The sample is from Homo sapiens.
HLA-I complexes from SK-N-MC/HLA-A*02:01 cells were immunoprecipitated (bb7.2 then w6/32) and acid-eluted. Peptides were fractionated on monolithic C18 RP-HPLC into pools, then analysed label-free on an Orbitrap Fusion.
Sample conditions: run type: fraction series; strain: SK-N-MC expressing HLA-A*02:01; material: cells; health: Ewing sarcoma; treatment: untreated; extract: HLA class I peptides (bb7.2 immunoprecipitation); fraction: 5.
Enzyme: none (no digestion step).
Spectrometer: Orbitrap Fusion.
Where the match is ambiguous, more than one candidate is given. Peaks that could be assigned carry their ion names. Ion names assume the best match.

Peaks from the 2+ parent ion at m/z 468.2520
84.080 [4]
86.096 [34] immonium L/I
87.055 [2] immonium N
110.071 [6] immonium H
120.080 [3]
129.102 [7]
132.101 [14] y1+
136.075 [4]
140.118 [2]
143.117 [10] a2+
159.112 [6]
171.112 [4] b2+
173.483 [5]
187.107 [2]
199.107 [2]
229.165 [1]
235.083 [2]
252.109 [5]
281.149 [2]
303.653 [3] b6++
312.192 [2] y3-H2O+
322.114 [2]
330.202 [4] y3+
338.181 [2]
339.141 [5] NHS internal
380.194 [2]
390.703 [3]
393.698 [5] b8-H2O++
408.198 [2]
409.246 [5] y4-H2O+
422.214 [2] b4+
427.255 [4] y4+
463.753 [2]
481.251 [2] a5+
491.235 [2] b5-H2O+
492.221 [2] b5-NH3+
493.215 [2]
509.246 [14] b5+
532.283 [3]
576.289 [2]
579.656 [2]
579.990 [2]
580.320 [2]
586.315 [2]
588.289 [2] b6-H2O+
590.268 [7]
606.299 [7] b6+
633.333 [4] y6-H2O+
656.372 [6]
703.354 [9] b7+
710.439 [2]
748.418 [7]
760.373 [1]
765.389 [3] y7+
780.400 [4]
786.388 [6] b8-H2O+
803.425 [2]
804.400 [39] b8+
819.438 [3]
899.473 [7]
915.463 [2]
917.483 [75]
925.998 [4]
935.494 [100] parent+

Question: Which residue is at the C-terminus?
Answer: Leucine or isoleucine, written L/I.

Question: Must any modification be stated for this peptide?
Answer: No, none to report.

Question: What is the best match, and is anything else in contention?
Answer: GINHSPPTL - 0.99

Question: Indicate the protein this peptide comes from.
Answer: Protein CBFA2T2 (CBFA2T2, O43439), residues 72 to 80.

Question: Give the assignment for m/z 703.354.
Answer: m/z 703.354, ion b7+, the first 7 residues (GINHSPP), charge 1+.

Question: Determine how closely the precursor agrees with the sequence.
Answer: The deviation from the calculated m/z of 468.2509 is +2.4 ppm.

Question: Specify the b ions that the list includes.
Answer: b2, b4, b5, b6, b7 and b8.